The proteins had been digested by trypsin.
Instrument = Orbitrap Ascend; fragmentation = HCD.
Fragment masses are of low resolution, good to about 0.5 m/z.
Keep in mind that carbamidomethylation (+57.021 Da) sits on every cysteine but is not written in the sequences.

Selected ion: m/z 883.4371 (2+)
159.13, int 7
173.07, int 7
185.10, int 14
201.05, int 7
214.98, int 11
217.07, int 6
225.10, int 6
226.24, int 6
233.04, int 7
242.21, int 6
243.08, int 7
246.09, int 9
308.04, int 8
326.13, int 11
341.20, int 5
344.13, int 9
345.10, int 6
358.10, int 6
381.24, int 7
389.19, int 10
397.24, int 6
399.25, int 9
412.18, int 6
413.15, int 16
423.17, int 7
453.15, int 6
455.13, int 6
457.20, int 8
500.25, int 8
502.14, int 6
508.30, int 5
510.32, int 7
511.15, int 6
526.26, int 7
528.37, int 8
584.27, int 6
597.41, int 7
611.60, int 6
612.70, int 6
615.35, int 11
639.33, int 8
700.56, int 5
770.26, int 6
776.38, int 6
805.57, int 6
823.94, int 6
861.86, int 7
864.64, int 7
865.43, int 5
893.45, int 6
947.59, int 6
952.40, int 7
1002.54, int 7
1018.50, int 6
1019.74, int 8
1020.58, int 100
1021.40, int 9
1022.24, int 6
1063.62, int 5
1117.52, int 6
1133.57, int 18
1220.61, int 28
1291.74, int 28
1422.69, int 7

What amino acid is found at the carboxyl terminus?
Arginine, i.e. R.

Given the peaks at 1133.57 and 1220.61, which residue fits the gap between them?
The distance between the peaks is 87.04, which fits the residue mass of serine (S), 87.03.

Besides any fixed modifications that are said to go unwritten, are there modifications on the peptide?
Yes. What should be reported: a heavy SILAC label on R15.

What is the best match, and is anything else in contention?
ELTMASLPFTFDVER[Label:13C(6)15N(4)] 99%

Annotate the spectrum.
185.10,y1
214.98,a2
225.10,b2-H2O
243.08,b2
326.13,b3-H2O
344.13,b3
413.15,y3
457.20,b4-H2O
510.32,y4-H2O
615.35,b6-H2O
776.38,y6
1002.54,y8-H2O
1020.58,y8
1021.40,y8 M+1
1063.62,a10
1133.57,y9
1220.61,y10
1291.74,y11
1422.69,y12

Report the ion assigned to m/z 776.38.
The peak at m/z 776.38 is y6: the last 6 residues (TFDVER), charge 1+.